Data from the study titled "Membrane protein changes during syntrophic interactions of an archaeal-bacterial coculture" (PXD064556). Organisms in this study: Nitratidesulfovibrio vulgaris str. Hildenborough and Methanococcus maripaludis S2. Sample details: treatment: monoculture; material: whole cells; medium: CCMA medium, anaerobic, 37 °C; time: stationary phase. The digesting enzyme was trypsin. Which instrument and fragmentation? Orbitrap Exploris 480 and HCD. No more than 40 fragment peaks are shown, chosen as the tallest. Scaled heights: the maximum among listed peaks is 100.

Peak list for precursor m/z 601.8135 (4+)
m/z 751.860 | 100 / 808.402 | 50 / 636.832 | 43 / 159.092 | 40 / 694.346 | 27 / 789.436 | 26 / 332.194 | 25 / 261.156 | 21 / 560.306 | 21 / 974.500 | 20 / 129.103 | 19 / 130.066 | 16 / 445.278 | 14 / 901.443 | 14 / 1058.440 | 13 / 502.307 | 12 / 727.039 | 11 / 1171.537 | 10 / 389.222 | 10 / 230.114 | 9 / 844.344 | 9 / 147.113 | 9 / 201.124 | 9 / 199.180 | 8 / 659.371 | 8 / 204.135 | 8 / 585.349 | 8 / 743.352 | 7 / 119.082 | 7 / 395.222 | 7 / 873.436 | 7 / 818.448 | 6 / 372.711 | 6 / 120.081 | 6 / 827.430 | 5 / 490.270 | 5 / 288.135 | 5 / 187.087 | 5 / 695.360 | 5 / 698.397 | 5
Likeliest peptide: M[+15.9949]KLITWLDDLRNDDVDIAGGK - high
Bond coverage: 14 of 20
Protein's organism: Methanococcus maripaludis
Measured neutral mass: 2403.225 Da
Peak annotations: 129.103 = y1-H2O+ | 147.113 = y1+ | 159.092 = imm. W | 204.135 = y2+ | 261.156 = y3+ | 288.135 = int. TW | 332.194 = y4+ | 389.222 = b3+ | 395.222 = b6++ | 445.278 = y5+ | 502.307 = b4+ | 560.306 = y6+ | 585.349 = b5-H2O+ | 636.832 = y12++ | 659.371 = y7+ | 694.346 = y13++ | 743.352 = y14-NH3++ | 751.860 = y14++ | 789.436 = b6+ | 808.402 = y15++ | 873.436 = b14++ | 901.443 = y16++